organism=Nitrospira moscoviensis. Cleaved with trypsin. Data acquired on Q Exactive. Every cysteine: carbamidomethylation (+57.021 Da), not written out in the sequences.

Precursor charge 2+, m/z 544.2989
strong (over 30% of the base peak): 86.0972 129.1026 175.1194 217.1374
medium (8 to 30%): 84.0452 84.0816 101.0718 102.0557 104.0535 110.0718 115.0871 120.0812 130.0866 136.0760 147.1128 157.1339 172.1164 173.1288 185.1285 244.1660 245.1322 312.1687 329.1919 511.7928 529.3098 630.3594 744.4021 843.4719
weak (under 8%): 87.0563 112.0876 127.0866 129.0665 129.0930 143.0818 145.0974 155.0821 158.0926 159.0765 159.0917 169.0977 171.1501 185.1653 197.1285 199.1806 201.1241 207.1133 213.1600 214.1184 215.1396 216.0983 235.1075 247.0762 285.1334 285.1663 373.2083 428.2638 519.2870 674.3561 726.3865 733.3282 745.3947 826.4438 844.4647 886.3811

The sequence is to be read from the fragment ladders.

The neutral mass calculated from the precursor m/z 544.2989 and charge 2+ is 1086.583 Da.

y series from the C-terminal end, starting value H2O + H+ (19.018):
y1 175.1194: +156.1016 = R
y3 329.1919: +154.0725 = a gap, perhaps G + P
y4 428.2638: +99.0719 = V
y5 529.3098: +101.0460 = T
y6 630.3594: +101.0496 = T
y7 744.4021: +114.0427 = N
y8 843.4719: +99.0698 = V
Last y -> MH+ (whole peptide): 244.12 = a gap, perhaps F + P, or L/I + M

That gives [244.12]VNTTV[154.0725]R; these steps do not settle the rest.

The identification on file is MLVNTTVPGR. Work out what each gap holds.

244.12 Da is ML, whose residues add up to 244.125.
154.0725 Da is PG, whose residues add up to 154.074.
The whole peptide comes to 1086.586 Da, against 1086.583 measured.

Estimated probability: 0.90
Fragment annotation: immonium L/I 86.0972, immonium N 87.0563, immonium M 104.0535, immonium R-NH3 112.0876, int. PG-CO 127.0866, int. PG 155.0821, y(1)-NH3+ 158.0926, int. TV-CO 173.1288, y(1)+ 175.1194, int. LV-CO 185.1653, int. VP 197.1285, int. TV 201.1241, int. LV 213.1600, int. VN 214.1184, int. NT 216.0983, a(2)+ 217.1374, b(2)+ 245.1322, y(3)-NH3+ 312.1687, y(3)+ 329.1919, y(4)+ 428.2638, y(5)+ 529.3098, y(6)+ 630.3594, y(7)-H2O+ 726.3865, y(7)+ 744.4021, y(8)-NH3+ 826.4438, y(8)+ 843.4719